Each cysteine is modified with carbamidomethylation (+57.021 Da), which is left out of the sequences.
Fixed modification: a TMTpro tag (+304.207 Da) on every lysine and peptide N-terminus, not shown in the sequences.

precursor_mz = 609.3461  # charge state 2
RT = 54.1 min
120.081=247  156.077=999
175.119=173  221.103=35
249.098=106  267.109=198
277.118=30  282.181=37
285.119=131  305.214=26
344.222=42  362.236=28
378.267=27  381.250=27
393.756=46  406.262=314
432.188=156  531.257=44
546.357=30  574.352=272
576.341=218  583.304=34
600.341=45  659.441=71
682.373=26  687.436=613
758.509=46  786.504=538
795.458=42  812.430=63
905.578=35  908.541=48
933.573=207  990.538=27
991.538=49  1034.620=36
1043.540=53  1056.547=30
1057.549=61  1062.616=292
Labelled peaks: [(156.077, "y1"), (687.436, "b4"), (786.504, "b5"), (406.262, "b1"), (1062.616, "b7"), (574.352, "b3"), (120.081, "imm F"), (933.573, "b6"), (267.109, "y2-H2O"), (432.188, "y3"), (285.119, "y2"), (659.441, "a4"), (812.430, "y7"), (758.509, "a5"), (600.341, "p-H2O^2"), (531.257, "y4"), (282.181, "int. PAL"), (1034.620, "a7"), (905.578, "a6"), (546.357, "a3"), (277.118, "int. FE"), (378.267, "a1"), (381.250, "int. PALV"), (305.214, "tag ion")]
Ranked matches: {"TPALVFEH": "99%"}
Mods: only the fixed ones | Calculated monoisotopic mass: 1216.6777 Da | Mass error: -0.0 ppm | Explained intensity: 82% | Protein: Casein kinase II subunit alpha (Csnk2a1, Q60737) | Measured neutral mass: 1216.678 Da | Termini: one end was not made by the enzyme

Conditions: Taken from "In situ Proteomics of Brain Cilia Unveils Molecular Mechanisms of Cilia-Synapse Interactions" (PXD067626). Species: Mus musculus. Sample conditions: extract: streptavidin-enriched biotinylated proteins; fraction: fraction 5. The proteins were cleaved with trypsin. The fragmentation method was HCD.